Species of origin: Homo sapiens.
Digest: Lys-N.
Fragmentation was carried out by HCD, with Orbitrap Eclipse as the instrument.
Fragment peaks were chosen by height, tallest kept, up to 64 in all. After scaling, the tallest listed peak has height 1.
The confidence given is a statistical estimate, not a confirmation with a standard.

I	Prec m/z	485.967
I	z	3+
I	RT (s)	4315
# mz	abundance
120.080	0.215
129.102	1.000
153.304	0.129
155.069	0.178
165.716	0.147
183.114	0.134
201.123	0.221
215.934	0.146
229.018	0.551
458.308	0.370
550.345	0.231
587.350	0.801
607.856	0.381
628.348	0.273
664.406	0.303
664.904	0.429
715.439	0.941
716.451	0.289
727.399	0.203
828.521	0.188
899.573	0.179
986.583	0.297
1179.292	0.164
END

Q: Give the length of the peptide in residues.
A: A total of 13 residues.

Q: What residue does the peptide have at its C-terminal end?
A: The residue is glycine (G).

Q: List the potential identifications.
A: KLDISAIKEIRLG
Certainty: 99%

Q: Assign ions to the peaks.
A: 183.114 int IS-H2O | 201.123 int IS | 458.308 y4 | 550.345 y10²⁺ | 587.350 y5 | 607.856 y11²⁺ | 664.406 y12²⁺ | 664.904 y12²⁺ isotope | 715.439 y6 | 828.521 y7 | 899.573 y8 | 986.583 y9